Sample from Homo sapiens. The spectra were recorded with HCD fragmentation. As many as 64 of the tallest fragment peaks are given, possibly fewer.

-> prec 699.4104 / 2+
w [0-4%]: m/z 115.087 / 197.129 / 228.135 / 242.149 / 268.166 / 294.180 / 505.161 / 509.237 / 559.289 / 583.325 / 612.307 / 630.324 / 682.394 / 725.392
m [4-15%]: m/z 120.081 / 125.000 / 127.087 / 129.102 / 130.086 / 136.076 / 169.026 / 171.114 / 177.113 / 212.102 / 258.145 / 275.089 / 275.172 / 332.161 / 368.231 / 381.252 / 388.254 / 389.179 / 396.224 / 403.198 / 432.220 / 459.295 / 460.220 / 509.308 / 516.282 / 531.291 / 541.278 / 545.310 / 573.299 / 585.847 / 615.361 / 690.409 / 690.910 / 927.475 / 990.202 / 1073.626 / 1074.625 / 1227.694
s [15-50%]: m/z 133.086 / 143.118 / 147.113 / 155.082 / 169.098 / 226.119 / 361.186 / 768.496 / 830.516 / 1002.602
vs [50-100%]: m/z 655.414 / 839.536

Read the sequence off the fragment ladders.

The neutral mass is 1396.806 Da for the 2+ precursor at m/z 699.4104.

The y ladder begins at 19.018 (water plus a proton) and is read from the C-terminus:
y1 147.113: +128.095 = K
y2 275.172: +128.059 = Q
y3 388.254: +113.082 = L/I
y4 459.295: +71.041 = A
y6 655.414: +196.119 = a gap, perhaps P + V
y7 768.496: +113.082 = L/I
y8 839.536: +71.040 = A
y9 1002.602: +163.066 = Y
y10 1073.626: +71.024 = A
y12 1227.694: +154.068 = a gap, perhaps G + P
From the end of the y ladder to the whole peptide (MH+): 170.12 = a gap, perhaps A + V, or G + L/I

b ladder (N-terminus first), start = proton (1.007):
b2 171.114: +170.107 = a gap, perhaps A + V, or G + L/I
b3 228.135: +57.021 = G
b5 396.224: +168.089 = a gap, perhaps A + P
b6 559.289: +163.065 = Y
b7 630.324: +71.035 = A

Given the precursor mass, the b ion at 228.135 and the y ion at 1073.626 break bonds that are 97.06 apart: P

From these steps alone: {170.107}GPAYAL{196.119}ALQK. L stands for leucine or isoleucine, which have the same mass.

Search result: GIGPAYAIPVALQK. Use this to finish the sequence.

Gap 170.107 -> GI (170.106)
Gap 196.119 -> PV (196.121)
Whole peptide: calculated 1396.808 Da, measured 1396.806.

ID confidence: 0.99
Identified fragments:
- GP-CO internal, 127.09
- y1-H2O, 129.10
- y1-NH3, 130.09
- Imm-Y, 136.08
- a2, 143.12
- y1, 147.11
- GP internal, 155.08
- PA internal, 169.10
- b2, 171.11
- PV internal, 197.13
- GPA internal, 226.12
- b3, 228.14
- LQ internal, 242.15
- y2-NH3, 258.15
- IGP internal, 268.17
- y2, 275.17
- PAY internal, 332.16
- a5, 368.23
- AIPV internal, 381.25
- y3, 388.25
- GPAY internal, 389.18
- b5, 396.22
- PAYA internal, 403.20
- y4, 459.30
- PVALQ internal, 509.31
- PAYAI internal, 516.28
- a6, 531.29
- b6-H2O, 541.28
- b6, 559.29
- y11²⁺, 585.85
- b7-H2O, 612.31
- b7, 630.32
- y6, 655.41
- p-H2O²⁺, 690.41
- p-H2O²⁺+i, 690.91
- b8-H2O, 725.39
- y7, 768.50
- y8, 839.54
- y9, 1002.60
- y10, 1073.63
- y10+i, 1074.63
- y12, 1227.69